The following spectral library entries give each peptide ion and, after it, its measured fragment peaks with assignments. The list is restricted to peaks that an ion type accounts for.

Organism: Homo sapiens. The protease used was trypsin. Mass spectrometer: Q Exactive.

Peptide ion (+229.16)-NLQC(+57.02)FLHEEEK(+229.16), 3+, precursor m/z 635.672
110.072	100 imm. H
120.081	38 imm. F
745.389	35 b4
230.170	29 cleaved tag
763.402	27 y4
585.355	25 b3
892.455	22 b5
376.275	16 y1
457.298	15 b2
505.316	14 y2
1005.543	12 b6
900.465	12 y5
864.459	11 a5
717.388	10 a4
133.043	10 imm. C(cam)
450.736	9 y5++
344.214	8 b1
267.109	8 int. HE
239.114	3 int. HE-CO
1013.550	3 y6
316.221	2 a1
429.303	2 a2
977.542	2 a6
571.802	2 b7++
249.100	2 int. HE-H2O
Conf.: 0.99

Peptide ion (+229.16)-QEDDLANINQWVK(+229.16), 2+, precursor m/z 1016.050
717.325	100 b4
230.170	73 cleaved tag
376.276	49 y1
830.410	34 b5
602.298	32 b3
901.446	28 b6
358.229	24 b1
475.344	18 y2
661.423	17 y3
1128.574	16 b8
487.272	15 b2
1242.617	14 b9
330.234	14 a1
802.415	11 a5
159.092	9 imm. W
903.532	7 y5
243.109	6 int. NQ
186.087	6 int. AN
459.278	6 a2
1314.782	5 y9
772.455	5 y4-NH3
789.483	5 y4
299.171	5 int. LAN
Conf.: 0.99

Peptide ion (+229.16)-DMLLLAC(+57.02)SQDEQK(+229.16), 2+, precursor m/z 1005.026
589.321	100 b3
230.170	99 cleaved tag
476.237	91 b2
345.197	77 b1
702.406	71 b4
448.242	45 a2
561.326	44 a3
376.276	28 y1
815.490	27 b5
633.376	23 y3
674.408	15 a4
504.333	14 y2
1123.524	11 y7
886.525	10 b6
748.402	10 y4
859.439	8 y5-NH3
963.490	7 y6
Conf.: 0.99

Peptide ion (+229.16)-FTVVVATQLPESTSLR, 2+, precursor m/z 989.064
230.170	100 cleaved tag
478.286	59 b2
676.423	58 b4
577.355	55 b3
377.239	40 b1
775.492	29 b5
789.410	24 y7
349.244	24 a1
175.119	24 y1
563.315	23 y5
549.360	21 a3
1202.637	16 y11
450.292	16 a2
846.529	15 b6
1301.706	15 y12
1400.776	15 y13
120.081	13 imm. F
227.103	12 int. PE
772.385	11 y7-NH3
559.345	11 b3-H2O
460.276	10 b2-H2O
1600.886	9 y15
1131.601	9 y10
1499.842	8 y14
929.564	8 b7-H2O
201.123	8 int. TV
230.114	7 int. TQ
314.135	7 int. PES
300.193	7 int. TVV
648.428	7 a4
199.108	6 int. PE-CO
1057.624	6 b8-H2O
1075.635	6 b8
158.093	6 y1-NH3
947.576	6 b7
173.129	6 int. TV-CO
271.177	6 y2-NH3
476.283	6 y4
375.235	5 y3
283.141	5 int. ATQ-H2O
101.071	5 imm. Q
1030.553	5 y9
296.124	5 int. PES-H2O
358.209	5 y3-NH3
199.144	5 int. VV
902.494	5 y8
747.499	4 a5
288.203	4 y2
301.150	4 int. ATQ
415.182	3 int. PEST
171.150	3 int. VV-CO
400.219	3 int. VATQ
1382.759	3 y13-H2O
272.160	3 int. VAT
502.214	3 int. PESTS
270.182	3 int. VVA
212.103	2 int. TQ-H2O
371.229	2 int. VVAT
1582.884	2 y15-H2O
254.150	2 int. VAT-H2O
980.065	2 p-H2O++
Conf.: 0.99

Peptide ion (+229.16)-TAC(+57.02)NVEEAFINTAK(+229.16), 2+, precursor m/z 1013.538
230.170	100 cleaved tag
676.329	44 b4
1033.480	33 b7
376.276	33 y1
904.437	27 b6
331.217	26 b1
303.223	20 a1
402.254	19 b2
562.284	18 b3
775.396	17 b5
548.361	16 y3
534.289	15 a3
447.313	15 y2
1104.526	15 b8
747.400	12 a5
648.334	10 a4
374.261	9 a2
120.081	7 imm. F
Conf.: 0.99